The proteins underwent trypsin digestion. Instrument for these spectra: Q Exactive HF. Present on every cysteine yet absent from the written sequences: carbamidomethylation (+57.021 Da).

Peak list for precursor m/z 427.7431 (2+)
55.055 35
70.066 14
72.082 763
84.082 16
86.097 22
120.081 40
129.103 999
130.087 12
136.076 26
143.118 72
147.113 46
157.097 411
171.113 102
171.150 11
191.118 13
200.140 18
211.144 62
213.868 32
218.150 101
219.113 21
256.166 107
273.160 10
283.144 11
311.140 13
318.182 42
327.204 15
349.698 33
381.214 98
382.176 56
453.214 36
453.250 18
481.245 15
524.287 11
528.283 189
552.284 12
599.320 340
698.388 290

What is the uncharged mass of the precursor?
853.472 Da; that is (m/z − 1.00728) times 2.

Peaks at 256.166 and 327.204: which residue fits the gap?
The separation is 71.038, consistent with alanine (A) at residue mass 71.037.

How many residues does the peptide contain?
The peptide has 8 residues.

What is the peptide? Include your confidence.
GVVAFYAK
Probability: 99%

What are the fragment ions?
129.103 a2, 72.082 immonium V, 157.097 b2, 599.320 y5, 698.388 y6, 528.283 y4, 256.166 b3, 171.113 internal VA, 218.150 y2, 381.214 y3, 143.118 internal VA-CO, 382.176 internal AFY, 147.113 y1, 318.182 internal VAF, 120.081 immonium F, 453.214 internal AFYA, 349.698 y6 2+, 136.076 immonium Y, 219.113 internal AF, 200.140 y2-H2O, 84.082 immonium K-NH3, 327.204 b4, 481.245 internal VAFY, 311.140 internal FY, 191.118 internal AF-CO, 130.087 y1-NH3, 283.144 internal FY-CO

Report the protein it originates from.
Small subunit ribosomal protein S16 (CNAG_03780, J9VFY8), residues 85 to 92.

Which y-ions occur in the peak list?
y1, y2, y3, y4, y5 and y6.

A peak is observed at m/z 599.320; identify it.
The peak at m/z 599.320 is the ion y5, which here means the last 5 residues (AFYAK), charge 1+.